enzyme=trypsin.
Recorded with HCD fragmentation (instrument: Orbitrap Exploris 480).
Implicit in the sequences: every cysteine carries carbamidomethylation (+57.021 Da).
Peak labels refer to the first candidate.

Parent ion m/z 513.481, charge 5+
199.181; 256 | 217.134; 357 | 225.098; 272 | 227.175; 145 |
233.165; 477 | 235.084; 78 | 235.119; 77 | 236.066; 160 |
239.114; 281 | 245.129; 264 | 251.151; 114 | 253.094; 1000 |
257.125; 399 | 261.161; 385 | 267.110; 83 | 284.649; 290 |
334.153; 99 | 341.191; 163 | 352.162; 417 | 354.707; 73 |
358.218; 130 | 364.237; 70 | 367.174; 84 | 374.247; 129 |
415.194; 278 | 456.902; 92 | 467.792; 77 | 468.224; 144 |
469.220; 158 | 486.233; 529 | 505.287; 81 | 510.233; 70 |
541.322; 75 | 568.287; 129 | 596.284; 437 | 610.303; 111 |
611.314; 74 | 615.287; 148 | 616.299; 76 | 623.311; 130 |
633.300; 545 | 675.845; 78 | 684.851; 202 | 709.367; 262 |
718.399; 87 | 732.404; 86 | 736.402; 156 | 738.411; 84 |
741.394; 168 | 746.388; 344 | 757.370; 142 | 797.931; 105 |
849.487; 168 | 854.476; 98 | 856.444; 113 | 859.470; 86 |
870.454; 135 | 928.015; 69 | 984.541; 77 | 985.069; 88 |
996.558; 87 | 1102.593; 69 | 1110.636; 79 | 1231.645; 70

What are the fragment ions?
m/z 253.094: int(DH)
m/z 633.300: y6
m/z 486.233: y5
m/z 233.165: int(FL-CO)
m/z 596.284: b5
m/z 352.162: b3
m/z 257.125: y2
m/z 261.161: int(FL)
m/z 217.134: int(PF-CO)
m/z 746.388: y7
m/z 239.114: y2-H2O
m/z 415.194: y4
m/z 225.098: int(DH-CO)
m/z 245.129: int(PF)
m/z 709.367: b6
m/z 199.181: int(LI-CO)
m/z 684.851: y12^2
m/z 741.394: y13^2
m/z 615.287: y6-H2O
m/z 227.175: int(LI)
m/z 468.224: y5-H2O
m/z 568.287: a5
m/z 374.247: int(LFL)
m/z 251.151: int(LH)
m/z 856.444: b7
m/z 797.931: y14^2
m/z 334.153: b3-H2O
m/z 854.476: y15^2
m/z 456.902: y12^3
m/z 859.470: y8
m/z 367.174: int(AGTH)
m/z 267.110: int(HE)
m/z 675.845: y12-H2O^2
m/z 235.119: int(HP)
m/z 364.237: int(ILH)
m/z 1231.645: y11
m/z 510.233: int(HEDK)
m/z 928.015: y16^2
m/z 1102.593: y10

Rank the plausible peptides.
VDHPFLFLILHEDKILFAGTHT (high, 99%)

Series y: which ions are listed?
y2, y4, y5, y6, y7, y8, y10, y11, y12, y13, y14, y15 and y16.